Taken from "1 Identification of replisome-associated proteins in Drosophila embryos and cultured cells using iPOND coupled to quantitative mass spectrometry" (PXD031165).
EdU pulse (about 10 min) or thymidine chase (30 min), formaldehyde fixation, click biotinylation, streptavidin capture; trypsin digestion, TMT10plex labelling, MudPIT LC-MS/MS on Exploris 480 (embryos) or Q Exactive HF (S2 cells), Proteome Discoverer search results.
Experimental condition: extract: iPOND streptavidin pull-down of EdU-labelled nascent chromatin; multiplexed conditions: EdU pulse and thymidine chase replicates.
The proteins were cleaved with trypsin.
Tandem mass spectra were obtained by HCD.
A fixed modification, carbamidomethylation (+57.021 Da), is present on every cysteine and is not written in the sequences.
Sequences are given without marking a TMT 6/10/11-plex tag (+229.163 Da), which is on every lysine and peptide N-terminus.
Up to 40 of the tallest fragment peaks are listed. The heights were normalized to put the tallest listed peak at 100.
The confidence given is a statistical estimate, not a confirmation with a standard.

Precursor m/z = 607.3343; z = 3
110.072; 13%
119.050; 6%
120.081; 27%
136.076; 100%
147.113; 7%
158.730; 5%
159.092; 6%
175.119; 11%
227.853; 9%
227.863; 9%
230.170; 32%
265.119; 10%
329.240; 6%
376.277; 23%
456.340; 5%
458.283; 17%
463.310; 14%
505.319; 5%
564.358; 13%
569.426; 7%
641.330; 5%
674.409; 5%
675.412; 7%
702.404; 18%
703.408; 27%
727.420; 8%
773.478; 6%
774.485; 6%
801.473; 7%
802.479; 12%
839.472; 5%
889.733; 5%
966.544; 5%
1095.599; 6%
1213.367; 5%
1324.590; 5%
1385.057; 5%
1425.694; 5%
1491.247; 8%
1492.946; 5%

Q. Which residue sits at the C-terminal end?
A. It is lysine (K).

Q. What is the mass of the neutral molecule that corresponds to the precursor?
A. Evaluating 3 × (m/z − 1.00728) gives 1818.981 Da.

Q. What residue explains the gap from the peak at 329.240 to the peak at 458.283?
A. They sit 129.043 apart, and that matches glutamate (E) (residue mass 129.043).

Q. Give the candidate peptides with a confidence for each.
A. VEPFVYEYTSK (confidence 99%)

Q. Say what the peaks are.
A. {"136.076": "immonium Y", "230.170": "intact tag", "120.081": "immonium F", "376.277": "y1", "702.404": "b4", "458.283": "b2", "463.310": "y2", "564.358": "y3", "265.119": "internal YT", "727.420": "y4", "801.473": "b5", "329.240": "b1", "773.478": "a5", "674.409": "a4"}

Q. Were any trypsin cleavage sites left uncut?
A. Missed sites: 0.

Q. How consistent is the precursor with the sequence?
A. The calculated value is m/z 607.3343, and the resulting error is +0.1 ppm.

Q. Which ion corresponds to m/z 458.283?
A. m/z: 458.283 | Ion: b2 | Description: the first 2 residues (VE), charge 1+